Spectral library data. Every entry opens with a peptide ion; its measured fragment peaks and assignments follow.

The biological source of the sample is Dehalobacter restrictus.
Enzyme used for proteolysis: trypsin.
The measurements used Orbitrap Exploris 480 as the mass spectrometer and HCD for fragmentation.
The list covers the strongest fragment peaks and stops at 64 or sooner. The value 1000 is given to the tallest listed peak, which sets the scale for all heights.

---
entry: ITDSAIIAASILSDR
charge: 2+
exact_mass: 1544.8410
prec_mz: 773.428
ms2:
  120.081: 24
  142.123: 34
  157.134: 41  # internal AI-CO
  175.119: 215  # y1
  185.128: 40  # internal AI
  187.144: 140  # a2
  197.129: 36  # b2-H2O
  203.066: 32  # internal DS
  215.139: 129  # b2
  217.082: 29  # internal TD
  227.177: 23  # internal II
  254.150: 50  # internal SAI-H2O
  256.093: 58  # internal DSA-H2O
  272.161: 80  # internal SAI
  274.104: 60  # internal DSA
  286.104: 67  # internal TDS-H2O
  290.146: 26  # y2
  304.114: 52  # internal TDS
  312.156: 53  # b3-H2O
  325.186: 24
  329.146: 34
  330.166: 67  # b3
  357.141: 198
  359.171: 31  # y3-H2O
  367.233: 24
  369.177: 23
  375.151: 194  # internal TDSA
  377.178: 93  # y3
  385.244: 49  # internal SAII
  387.187: 73  # internal DSAI
  399.187: 56  # b4-H2O
  417.198: 54  # b4
  438.271: 25
  442.229: 40
  443.215: 31
  452.213: 49
  456.283: 29
  460.240: 116  # a5
  470.225: 172  # b5-H2O
  488.235: 355  # b5
  490.263: 85  # y4
  556.296: 30
  559.274: 42
  573.324: 45  # a6
  583.309: 76  # b6-H2O
  601.319: 124  # b6
  603.345: 69  # y5
  651.311: 40
  672.358: 33
  690.378: 218  # y6
  761.415: 398  # y7
  780.357: 37
  832.452: 802  # y8
  908.412: 40
  927.525: 28  # y9-H2O
  945.536: 1000  # y9
  1013.550: 31
  1021.498: 48
  1058.620: 503  # y10
  1120.566: 23
  1129.660: 153  # y11
  1216.688: 122  # y12
  1331.715: 202  # y13
  1432.760: 53  # y14
Certainty: high, 99%

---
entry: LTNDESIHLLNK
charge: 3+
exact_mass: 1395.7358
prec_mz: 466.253
ms2:
  110.071: 698  # imm H
  120.081: 228
  129.066: 549
  129.102: 837  # y1-H2O
  130.086: 291  # y1-NH3
  136.076: 137
  142.123: 440
  143.118: 1000
  147.113: 567  # y1
  152.107: 219
  169.134: 190
  171.077: 139
  171.113: 176
  175.119: 301
  187.144: 703  # a2
  195.076: 145
  197.129: 183  # b2-H2O
  201.124: 223
  202.083: 152
  212.103: 140
  215.139: 504  # b2
  216.098: 251
  223.155: 185
  226.118: 192
  230.078: 315
  240.098: 422
  241.083: 156
  243.134: 223
  251.151: 235
  258.110: 151
  259.093: 140
  261.156: 472  # y2
  312.695: 139  # y5++
  314.099: 162
  331.125: 185  # internal TND
  335.680: 145
  338.182: 150  # internal SIH
  363.690: 216
  364.235: 171  # internal IHL
  369.201: 219
  374.239: 414  # y3
  440.731: 244
  442.242: 205
  468.270: 205  # y8-H2O++
  477.273: 138  # y8++
  482.284: 447
  487.324: 448  # y4
  505.251: 369
  534.787: 135  # y9++
  557.267: 293
  582.255: 136
  591.810: 309  # y10++
  624.382: 612  # y5
  642.332: 193  # y11++
  662.374: 151
  670.351: 468
  710.375: 191
  726.367: 193
  737.469: 170  # y6
  769.421: 198
  824.500: 441  # y7
  898.459: 199
  953.540: 242  # y8
  1068.570: 263  # y9
Certainty: high, 99%